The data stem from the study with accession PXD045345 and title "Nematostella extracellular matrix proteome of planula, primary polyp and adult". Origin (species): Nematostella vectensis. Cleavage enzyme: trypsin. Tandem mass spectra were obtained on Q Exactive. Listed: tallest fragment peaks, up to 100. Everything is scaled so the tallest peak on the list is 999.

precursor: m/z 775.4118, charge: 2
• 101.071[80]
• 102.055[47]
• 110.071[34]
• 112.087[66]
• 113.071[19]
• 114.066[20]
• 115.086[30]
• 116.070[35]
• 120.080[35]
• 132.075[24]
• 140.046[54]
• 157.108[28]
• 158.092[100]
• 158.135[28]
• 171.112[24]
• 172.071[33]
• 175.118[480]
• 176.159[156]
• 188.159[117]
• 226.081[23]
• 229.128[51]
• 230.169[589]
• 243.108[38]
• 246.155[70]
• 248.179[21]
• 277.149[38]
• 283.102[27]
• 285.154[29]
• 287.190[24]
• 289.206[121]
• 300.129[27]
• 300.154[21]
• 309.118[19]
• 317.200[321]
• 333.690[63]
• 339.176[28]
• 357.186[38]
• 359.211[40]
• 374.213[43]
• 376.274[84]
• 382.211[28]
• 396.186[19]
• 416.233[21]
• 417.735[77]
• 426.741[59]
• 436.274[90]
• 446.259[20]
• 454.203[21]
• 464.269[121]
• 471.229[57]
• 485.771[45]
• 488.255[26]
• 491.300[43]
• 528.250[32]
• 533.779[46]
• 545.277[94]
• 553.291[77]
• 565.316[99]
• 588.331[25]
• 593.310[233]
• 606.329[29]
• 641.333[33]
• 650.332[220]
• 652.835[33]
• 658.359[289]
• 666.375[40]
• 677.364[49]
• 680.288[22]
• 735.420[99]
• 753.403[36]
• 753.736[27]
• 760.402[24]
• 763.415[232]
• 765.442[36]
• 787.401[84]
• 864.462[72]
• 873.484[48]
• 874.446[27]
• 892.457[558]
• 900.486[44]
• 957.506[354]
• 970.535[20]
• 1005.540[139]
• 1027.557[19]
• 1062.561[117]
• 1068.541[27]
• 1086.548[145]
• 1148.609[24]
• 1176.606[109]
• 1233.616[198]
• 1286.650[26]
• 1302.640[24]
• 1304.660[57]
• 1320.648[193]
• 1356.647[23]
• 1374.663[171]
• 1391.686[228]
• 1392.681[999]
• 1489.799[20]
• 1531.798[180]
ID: [TMT6plex]-SFEGLELGNQAR
Match probability: 0.99
Modified residues: a TMT 6/10/11-plex tag on the N-terminus | Calculated mass: 1548.8099 Da | Mass error: -0.6 ppm | Matched intensity: 62% | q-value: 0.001 | Precursor neutral mass: 1548.809 Da | Residues whose order the peaks leave open: none
Explained peaks: 175.118 [y1+], 246.155 [y2+], 374.213 [y3+], 488.255 [y4+], 545.277 [y5+], 658.359 [y6+], 787.401 [y7+], 900.486 [y8+], 957.506 [y9+], 1086.548 [y10+], 1233.616 [y11+], 317.200 [b1+], 464.269 [b2+], 593.310 [b3+], 650.332 [b4+], 763.415 [b5+], 892.457 [b6+], 1005.540 [b7+], 1062.561 [b8+], 1176.606 [b9+], 1304.660 [b10+], 157.108 [y1-H2O+], 158.092 [y1-NH3+], 229.128 [y2-NH3+], 357.186 [y3-NH3+], 471.229 [y4-NH3+], 528.250 [y5-NH3+], 641.333 [y6-NH3+], 1068.541 [y10-H2O+], 446.259 [b2-H2O+], 874.446 [b6-H2O+], 1286.650 [b10-H2O+], 289.206 [a1+], 436.274 [a2+], 565.316 [a3+], 735.420 [a5+], 864.462 [a6+], 1148.609 [a9+], 171.112 [GL internal], 172.071 [GN internal], 243.108 [NQ internal], 285.154 [LGN internal], 300.129 [GNQ internal], 300.154 [EGL internal], 101.071 [imm(Q)], 102.055 [imm(E)], 112.087 [imm(R-NH3)], 120.080 [imm(F)], 230.169 [whole tag]